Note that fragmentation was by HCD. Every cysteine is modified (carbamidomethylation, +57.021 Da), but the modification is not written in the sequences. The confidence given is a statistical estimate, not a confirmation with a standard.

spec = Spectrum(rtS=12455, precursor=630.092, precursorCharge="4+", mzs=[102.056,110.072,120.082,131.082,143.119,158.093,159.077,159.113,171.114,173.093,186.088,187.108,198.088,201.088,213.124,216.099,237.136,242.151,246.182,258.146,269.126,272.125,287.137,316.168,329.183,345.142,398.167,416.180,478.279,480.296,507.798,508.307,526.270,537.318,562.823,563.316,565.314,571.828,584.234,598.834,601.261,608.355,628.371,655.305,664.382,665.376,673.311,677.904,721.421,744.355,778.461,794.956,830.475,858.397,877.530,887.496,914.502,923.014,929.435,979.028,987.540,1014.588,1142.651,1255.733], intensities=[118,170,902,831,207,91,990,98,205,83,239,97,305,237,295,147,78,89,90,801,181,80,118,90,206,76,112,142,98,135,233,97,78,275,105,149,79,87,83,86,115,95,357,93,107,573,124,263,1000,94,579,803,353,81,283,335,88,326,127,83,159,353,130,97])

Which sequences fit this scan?
1. SAVAGSAEANAFSVLQHVLGAGPHVK (prob. 99%)

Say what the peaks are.
102.06: E immonium
110.07: H immonium
120.08: F immonium
131.08: a2
143.12: internal AV-CO
158.09: internal AN-CO
159.08: b2
159.11: internal SV-CO
171.11: internal AV
173.09: internal AE-CO
186.09: internal AN
187.11: internal SV
198.09: internal AGS-H2O
201.09: internal AE
216.10: internal AGS
237.14: internal HV
242.15: internal LQ
246.18: y2
258.15: b3
272.13: internal AEA
287.14: internal AGSA
329.18: b4
345.14: internal GSAE
478.28: internal VLQH
480.30: y4
507.80: y10++
526.27: b7-H2O
537.32: y5
563.32: y11-NH3++
571.83: y11++
608.36: y6
628.37: y12++
655.31: b8-H2O
665.38: y7
677.90: y13++
721.42: y14++
744.36: b9
778.46: y8
794.96: y15++
830.48: y16++
858.40: b10
877.53: y9
887.50: y17++
914.50: y18-NH3++
923.01: y18++
929.44: b11
979.03: y19-NH3++
987.54: y19++
1014.59: y10
1142.65: y11
1255.73: y12

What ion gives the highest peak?
Ion: y14++. m/z: 721.421. Corresponds to the last 14 residues (SVLQHVLGAGPHVK), charge 2+.

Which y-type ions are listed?
y2, y4, y5, y6, y7, y8, y9, y10, y11, y12, y13, y14, y15, y16, y17, y18 and y19.

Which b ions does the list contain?
b2, b3, b4, b9, b10 and b11.

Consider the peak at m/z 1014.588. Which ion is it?
m/z 1014.588: y10, the last 10 residues (HVLGAGPHVK), charge 1+.